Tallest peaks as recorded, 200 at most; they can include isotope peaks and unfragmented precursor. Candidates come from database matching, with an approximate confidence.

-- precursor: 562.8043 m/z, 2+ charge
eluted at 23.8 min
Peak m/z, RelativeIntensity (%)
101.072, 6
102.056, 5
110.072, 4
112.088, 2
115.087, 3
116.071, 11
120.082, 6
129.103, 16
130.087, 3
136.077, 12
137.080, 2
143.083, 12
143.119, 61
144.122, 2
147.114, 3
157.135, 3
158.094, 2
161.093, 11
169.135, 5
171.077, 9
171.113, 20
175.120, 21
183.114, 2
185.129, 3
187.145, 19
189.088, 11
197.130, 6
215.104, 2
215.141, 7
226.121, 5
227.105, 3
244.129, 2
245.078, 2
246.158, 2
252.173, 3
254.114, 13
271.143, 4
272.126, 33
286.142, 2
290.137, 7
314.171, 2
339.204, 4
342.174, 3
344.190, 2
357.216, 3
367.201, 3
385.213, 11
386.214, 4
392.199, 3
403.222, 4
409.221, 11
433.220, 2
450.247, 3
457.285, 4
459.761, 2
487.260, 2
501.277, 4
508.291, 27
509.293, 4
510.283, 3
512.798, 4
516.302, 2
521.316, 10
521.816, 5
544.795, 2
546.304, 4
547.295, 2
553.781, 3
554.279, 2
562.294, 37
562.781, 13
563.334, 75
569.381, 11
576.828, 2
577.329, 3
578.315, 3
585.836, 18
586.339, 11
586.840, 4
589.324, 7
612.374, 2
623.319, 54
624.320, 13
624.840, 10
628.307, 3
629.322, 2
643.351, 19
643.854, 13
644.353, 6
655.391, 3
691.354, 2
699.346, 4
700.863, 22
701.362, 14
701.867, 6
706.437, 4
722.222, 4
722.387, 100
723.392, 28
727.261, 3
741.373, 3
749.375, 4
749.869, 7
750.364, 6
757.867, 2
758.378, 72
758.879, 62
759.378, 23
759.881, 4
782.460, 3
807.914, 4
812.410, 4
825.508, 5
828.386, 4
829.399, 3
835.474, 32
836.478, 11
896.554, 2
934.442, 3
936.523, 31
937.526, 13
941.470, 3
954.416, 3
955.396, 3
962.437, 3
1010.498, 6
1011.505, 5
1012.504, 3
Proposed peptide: STTIVDVYAR (prob. 0.99)
Mods: none | Formula: C49H81N13O17 | Calculated mass: 1123.5873 Da | Intensity explained: 39% | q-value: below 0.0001
What each peak is:
722.387: y6
623.319: y5
272.126: b3-H2O
835.474: y7
936.523: y8
723.392: y6 M+1
508.291: y4
175.120: y1
187.145: internal TI-CO
937.526: y8 M+1
624.320: y5 M+1
136.077: Imm-Y
836.478: y7 M+1
409.221: y3
189.088: b2
161.093: a2
385.213: b4-H2O
171.077: b2-H2O
215.141: internal TI
290.137: b3
197.130: internal TI-H2O
403.222: b4
509.293: y4 M+1
386.214: b4-H2O M+1
510.283: y9-H2O^2
392.199: y3-NH3
215.104: internal VD
112.088: Imm-R-NH3
158.094: y1-NH3
314.171: internal VDV
137.080: Imm-Y M+1
459.761: y8-H2O^2
246.158: y2

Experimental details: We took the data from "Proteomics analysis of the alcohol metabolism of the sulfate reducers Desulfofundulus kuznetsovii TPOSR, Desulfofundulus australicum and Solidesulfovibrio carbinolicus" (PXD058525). Recorded for this sample: material: cells; genotype: wild type; treatment: electron donor: methanol; dose: 20 mM; medium: sulfate basal medium with cobalt and vitamin B12; time: mid-exponential phase. Digested with trypsin. The measurements used Orbitrap Exploris 480 as the mass spectrometer and HCD for fragmentation.